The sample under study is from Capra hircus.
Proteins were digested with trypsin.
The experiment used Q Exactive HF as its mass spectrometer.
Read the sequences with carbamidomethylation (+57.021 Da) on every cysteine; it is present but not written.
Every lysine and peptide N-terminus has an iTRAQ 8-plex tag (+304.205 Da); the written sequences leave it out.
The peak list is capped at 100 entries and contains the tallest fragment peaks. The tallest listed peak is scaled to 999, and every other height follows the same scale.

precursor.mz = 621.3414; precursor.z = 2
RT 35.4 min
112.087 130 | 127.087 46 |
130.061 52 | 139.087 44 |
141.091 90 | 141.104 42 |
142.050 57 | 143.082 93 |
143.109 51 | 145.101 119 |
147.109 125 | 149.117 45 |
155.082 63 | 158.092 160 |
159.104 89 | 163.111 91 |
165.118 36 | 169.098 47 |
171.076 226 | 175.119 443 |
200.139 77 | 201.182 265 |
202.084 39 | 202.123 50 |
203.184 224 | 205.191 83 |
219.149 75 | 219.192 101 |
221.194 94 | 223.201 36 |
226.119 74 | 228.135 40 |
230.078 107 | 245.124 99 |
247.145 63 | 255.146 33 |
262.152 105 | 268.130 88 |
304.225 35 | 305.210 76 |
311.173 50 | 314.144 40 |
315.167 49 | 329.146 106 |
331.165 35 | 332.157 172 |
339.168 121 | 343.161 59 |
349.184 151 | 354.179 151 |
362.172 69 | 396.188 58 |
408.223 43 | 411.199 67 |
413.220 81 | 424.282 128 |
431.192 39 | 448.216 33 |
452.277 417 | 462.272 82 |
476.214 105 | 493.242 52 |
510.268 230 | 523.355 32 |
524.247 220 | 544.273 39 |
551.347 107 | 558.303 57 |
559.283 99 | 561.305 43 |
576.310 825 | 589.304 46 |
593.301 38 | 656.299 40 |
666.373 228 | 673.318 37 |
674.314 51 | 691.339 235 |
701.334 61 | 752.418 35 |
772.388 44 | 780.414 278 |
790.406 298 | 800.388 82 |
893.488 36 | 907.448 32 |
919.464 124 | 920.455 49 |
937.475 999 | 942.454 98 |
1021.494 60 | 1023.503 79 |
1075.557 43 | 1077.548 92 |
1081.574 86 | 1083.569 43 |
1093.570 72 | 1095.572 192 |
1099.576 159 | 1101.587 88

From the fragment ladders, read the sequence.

Precursor m/z 621.3414 at 2+ works out to 1240.668 Da neutral mass.

y ions in order from the C-terminus, measured from water plus a proton (19.018):
y1 175.119: +156.101 = R
y2 262.152: +87.033 = S
y3 349.184: +87.032 = S
y4 462.272: +113.088 = L/I
y5 576.310: +114.038 = N
y6 691.339: +115.029 = D
y7 790.406: +99.067 = V
Subtract the last y ion from the whole peptide (MH+): 451.27 = F with the terminal +304.21

b ions read from the N-terminal end; the starting point is a proton (1.007):
b1 452.277: +451.270 = F with the terminal +304.21
b2 551.347: +99.070 = V
b3 666.373: +115.026 = D
b4 780.414: +114.041 = N
b5 893.488: +113.074 = L/I
From: last b ion; to: whole peptide (MH+ - H2O); difference: 330.18 = a gap, left open

The matched peptide is FVDNISSR, calculated mass 1240.672 Da. The mass differences alone cannot distinguish L from I.

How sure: 99%
Peaks accounted for:
y1: 175.119
y2: 262.152
y3: 349.184
y4: 462.272
y5: 576.310
y6: 691.339
y7: 790.406
b1: 452.277
b2: 551.347
b3: 666.373
b4: 780.414
b5: 893.488
y1-17: 158.092
y2-17: 245.124
y3-17: 332.157
y5-18: 558.303
y5-17: 559.283
y6-18: 673.318
y6-17: 674.314
y7-18: 772.388
a1: 424.282
a2: 523.355
int(NIS): 315.167
int(VDN): 329.146
int(DNI): 343.161
imm R-17: 112.087